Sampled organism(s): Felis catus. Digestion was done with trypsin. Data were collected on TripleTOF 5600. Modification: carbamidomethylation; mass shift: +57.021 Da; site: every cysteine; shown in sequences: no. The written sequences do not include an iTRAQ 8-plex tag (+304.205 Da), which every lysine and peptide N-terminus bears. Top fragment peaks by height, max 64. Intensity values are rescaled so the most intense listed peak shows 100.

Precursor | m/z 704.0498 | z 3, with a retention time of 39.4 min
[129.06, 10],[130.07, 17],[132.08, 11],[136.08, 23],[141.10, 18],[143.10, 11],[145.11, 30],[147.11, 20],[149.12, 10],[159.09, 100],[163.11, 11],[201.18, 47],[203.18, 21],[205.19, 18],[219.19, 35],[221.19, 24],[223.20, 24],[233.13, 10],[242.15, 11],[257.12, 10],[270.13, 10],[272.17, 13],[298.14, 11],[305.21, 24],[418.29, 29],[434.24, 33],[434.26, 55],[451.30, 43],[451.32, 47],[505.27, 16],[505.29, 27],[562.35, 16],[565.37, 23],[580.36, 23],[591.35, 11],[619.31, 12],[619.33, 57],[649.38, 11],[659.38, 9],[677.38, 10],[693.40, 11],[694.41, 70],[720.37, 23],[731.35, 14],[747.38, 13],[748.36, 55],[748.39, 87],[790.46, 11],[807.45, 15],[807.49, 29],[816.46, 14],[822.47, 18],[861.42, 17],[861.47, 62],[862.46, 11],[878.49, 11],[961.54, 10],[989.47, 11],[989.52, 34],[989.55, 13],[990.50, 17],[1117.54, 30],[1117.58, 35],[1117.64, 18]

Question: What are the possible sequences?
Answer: EANELQQWINEK, probability 99%

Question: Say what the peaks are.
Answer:
ion	m/z
imm(W)	159.09
internal LQ	242.15
tag ion	305.21
b1	434.26
y1	451.32
b2	505.29
y2-H2O	562.35
y2	580.36
a3	591.35
b3	619.33
y3-NH3	677.38
y3	694.41
b4-NH3	731.35
b4	748.39
y4-NH3	790.46
y4	807.49
b5	861.47
b6	989.52
b7	1117.58

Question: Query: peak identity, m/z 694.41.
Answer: m/z 694.41 is identified as y3, representing the last 3 residues (NEK), charge 1+.

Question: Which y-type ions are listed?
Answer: y1, y2, y3 and y4.

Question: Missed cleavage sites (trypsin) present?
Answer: No, none.

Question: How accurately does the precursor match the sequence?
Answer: The theoretical value, m/z 704.0511, yields a relative error of -1.9 ppm.